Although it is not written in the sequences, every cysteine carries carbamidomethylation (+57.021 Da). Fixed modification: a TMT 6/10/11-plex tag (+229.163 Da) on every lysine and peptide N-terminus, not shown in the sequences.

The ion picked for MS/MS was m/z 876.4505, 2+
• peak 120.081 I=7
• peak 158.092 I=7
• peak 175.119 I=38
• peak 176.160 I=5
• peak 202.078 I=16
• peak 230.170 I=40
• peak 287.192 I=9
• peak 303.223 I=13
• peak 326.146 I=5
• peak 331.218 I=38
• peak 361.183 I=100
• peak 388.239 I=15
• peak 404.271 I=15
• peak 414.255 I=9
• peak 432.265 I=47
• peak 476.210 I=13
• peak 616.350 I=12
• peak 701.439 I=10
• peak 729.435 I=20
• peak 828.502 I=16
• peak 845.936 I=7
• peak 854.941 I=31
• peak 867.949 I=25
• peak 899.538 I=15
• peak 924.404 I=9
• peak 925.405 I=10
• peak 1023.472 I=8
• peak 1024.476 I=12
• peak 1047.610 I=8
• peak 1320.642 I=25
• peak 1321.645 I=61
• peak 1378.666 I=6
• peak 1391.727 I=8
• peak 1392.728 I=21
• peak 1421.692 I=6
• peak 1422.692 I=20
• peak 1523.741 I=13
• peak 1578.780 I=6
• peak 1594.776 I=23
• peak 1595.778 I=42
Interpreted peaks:
175.119 y1 +R
361.183 y3 +GE
476.210 y4 +D
924.404 y8
1023.472 y9 +V
1320.642 y12 +PSI
1421.692 y13 +T
331.218 b1 +T
432.265 b2 +T
616.350 b4 +PS
729.435 b5 +I
828.502 b6 +V
899.538 b7 +A
1391.727 b11
158.092 y1-NH3
414.255 b2-H2O
303.223 a1
404.271 a2
701.439 a5
867.949 p-NH3²⁺
120.081 imm(F)
230.170 cleaved tag
925.405 y8 iso1
Putative peptide: TTPSIVAFTEDGER
How sure: firm
Mods: only the fixed ones | Theoretical neutral mass: 1750.8940 Da | Share of listed intensity explained: 62% | Residues the ladder does not order: P3-S4, F8-E10, G12-E13

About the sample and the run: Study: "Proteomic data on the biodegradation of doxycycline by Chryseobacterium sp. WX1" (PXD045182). The sample comes from Chryseobacterium sp. P567. Conditions of this sample: strain: WX1; material: cells; time: 24 h; medium: doxycycline degradation medium. The enzyme used for digestion was trypsin. Instrument: Orbitrap Exploris 480, HCD.